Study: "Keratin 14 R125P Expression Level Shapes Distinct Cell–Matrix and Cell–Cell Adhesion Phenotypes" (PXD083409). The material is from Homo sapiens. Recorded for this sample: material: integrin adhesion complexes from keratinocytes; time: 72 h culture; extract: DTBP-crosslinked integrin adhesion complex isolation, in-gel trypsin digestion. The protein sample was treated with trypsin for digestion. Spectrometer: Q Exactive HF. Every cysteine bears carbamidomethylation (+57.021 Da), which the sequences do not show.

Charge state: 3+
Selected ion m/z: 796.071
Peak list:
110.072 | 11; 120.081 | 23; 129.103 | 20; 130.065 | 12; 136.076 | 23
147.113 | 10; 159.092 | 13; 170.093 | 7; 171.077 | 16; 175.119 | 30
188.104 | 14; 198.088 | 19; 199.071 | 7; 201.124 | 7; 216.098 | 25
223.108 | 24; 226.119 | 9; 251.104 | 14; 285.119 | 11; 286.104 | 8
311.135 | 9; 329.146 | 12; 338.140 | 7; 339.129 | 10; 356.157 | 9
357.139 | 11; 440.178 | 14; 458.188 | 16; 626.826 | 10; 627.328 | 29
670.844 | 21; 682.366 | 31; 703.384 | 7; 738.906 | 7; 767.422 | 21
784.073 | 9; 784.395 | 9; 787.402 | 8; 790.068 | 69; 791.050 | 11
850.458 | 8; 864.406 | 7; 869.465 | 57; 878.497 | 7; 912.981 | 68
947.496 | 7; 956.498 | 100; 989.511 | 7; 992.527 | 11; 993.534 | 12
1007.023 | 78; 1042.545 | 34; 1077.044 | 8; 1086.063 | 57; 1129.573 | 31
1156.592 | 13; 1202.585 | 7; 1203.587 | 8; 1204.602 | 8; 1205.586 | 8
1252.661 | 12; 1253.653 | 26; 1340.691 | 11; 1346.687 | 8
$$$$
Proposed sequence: QSSATSSFGGLGGGSVRFGPGVAFR (near certain)
Theoretical neutral mass: 2385.1826 Da | Matched intensity: 63% | Cleavages seen: 13 of 24 | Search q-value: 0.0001 | Protein's organism: Homo sapiens | Order not fixed by the main ion series: F8-G9, G12-R17, G19-F24
Fragment assignments:
956.50 → y20^2
1007.02 → y21^2
790.07 → prec-H2O^3
912.98 → y19^2
869.47 → y18^2
1086.06 → y23^2
1042.55 → y22^2
1129.57 → y24^2
682.37 → y14^2
175.12 → y1
216.10 → b2
120.08 → immonium F
767.42 → y16^2
198.09 → b2-H2O
458.19 → b5-NH3
188.10 → a2
357.14 → b4-NH3
285.12 → b3-H2O
356.16 → b4-H2O
850.46 → y8
286.10 → b3-NH3
1346.69 → y14-NH3
1077.04 → y23-H2O^2
703.38 → y7
738.91 → y15^2
947.50 → y20-H2O^2
199.07 → b2-NH3